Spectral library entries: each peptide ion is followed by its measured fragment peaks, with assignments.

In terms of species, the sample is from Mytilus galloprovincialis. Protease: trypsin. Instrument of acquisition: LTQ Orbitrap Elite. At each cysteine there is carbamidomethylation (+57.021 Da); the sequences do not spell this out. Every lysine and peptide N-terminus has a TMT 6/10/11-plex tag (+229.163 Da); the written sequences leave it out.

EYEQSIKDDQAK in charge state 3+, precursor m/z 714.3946
136.076/4 "imm Y"
158.135/4
186.154/4
188.161/5
230.170/41 "tag ion"
251.248/89
253.255/4
255.261/97
261.268/100
261.939/3
331.218/7 "a1+"
359.213/13 "b1+"
376.276/12 "y1+"
429.090/5
522.276/6 "b2+"
575.370/14 "y3+"
623.319/3 "a3+"
630.961/3
651.319/16 "b3+"
690.398/7 "y4+"
734.036/3
763.169/3
779.375/8 "b4+"
788.441/5
805.424/7 "y5+"
813.420/4
842.946/3
845.046/3
854.212/3
866.411/19 "b5+"
884.632/3
904.689/3
906.546/3
933.111/3
979.492/12 "b6+"
995.855/4
1006.545/4
1018.386/4
1054.634/4
1080.781/4
1162.673/10 "y6+"
1174.036/4
1179.631/4
1188.967/4
1256.978/5
1295.654/5
1387.588/4
1394.205/5
1398.964/5
1409.679/9
1412.681/7
1520.913/5
1523.728/4
1537.722/5
1538.736/7
1547.914/5
1594.527/5
1605.419/5
1826.918/17
1827.893/19
1829.922/15
1831.906/6
1914.892/6
1954.904/5
Match probability: 0.99

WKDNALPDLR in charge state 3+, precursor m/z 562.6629
110.071/7
111.919/3
132.141/4
156.113/6
158.092/8 "y1-NH3+"
175.118/29 "y1+"
185.103/4
213.087/4
224.413/3
230.170/36 "tag ion"
248.180/3
251.247/86
253.241/78
255.260/74
257.255/43
257.267/6
259.274/43
261.268/73
271.176/12 "y2-NH3+"
288.202/100 "y2+"
326.170/5 "internal LPD"
416.247/5 "b1+"
429.286/3
483.255/5 "y4-NH3+"
486.694/4
500.283/6 "y4+"
540.345/3
544.869/3
580.795/4
589.392/3
593.027/3
650.312/3
658.237/3
662.866/4
663.553/3
733.416/4
788.772/3
798.444/16 "y7+"
846.141/5
884.688/4
890.501/4
916.488/4
917.490/7
934.339/4
966.484/9
969.496/4
970.526/4
980.814/4
1002.578/6 "b4+"
1004.585/7
1029.671/4
1031.572/8
1036.716/4
1078.214/4
1169.611/6
1241.638/9
1243.646/15
1317.279/4
1369.708/9
1371.700/7
1375.725/6
1377.737/16
1472.379/5
1657.493/6
Match probability: 0.99

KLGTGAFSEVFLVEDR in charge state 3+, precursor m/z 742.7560
110.071/24
120.081/33 "imm F"
136.076/15
158.092/6 "y1-NH3+"
169.097/5
175.119/42 "y1+"
201.123/5
230.170/59 "tag ion"
251.248/100
253.242/76
253.254/5
257.255/81
259.262/6
261.160/5
261.269/84
273.121/5 "y2-NH3+"
290.146/22 "y2+"
315.258/7
343.254/9
376.276/9
430.304/6
463.219/7 "internal FSEV"
476.366/5
507.319/6
518.256/12 "y4+"
587.427/9 "b1+"
620.360/13
631.339/20 "y5+"
686.893/5
778.409/35 "y6+"
783.424/7
789.381/6
801.522/6
877.479/29 "y7+"
935.471/5
956.685/5
958.636/6
986.642/8 "b6+"
987.627/5
1006.515/18 "y8+"
1036.064/5
1068.560/8
1084.961/5
1093.546/36 "y9+"
1160.727/5
1191.638/8
1213.307/5
1232.687/5
1240.624/15 "y10+"
1349.782/23 "b9+"
1368.693/14 "y12+"
1369.656/7
1376.289/5
1469.716/6 "y13+"
1509.695/7 "y14-NH3+"
1515.733/7
1526.731/14 "y14+"
1534.454/5
1551.957/5
1639.821/21 "y15+"
1911.991/10
1912.964/9
1914.999/13
1917.988/8
Match probability: 0.99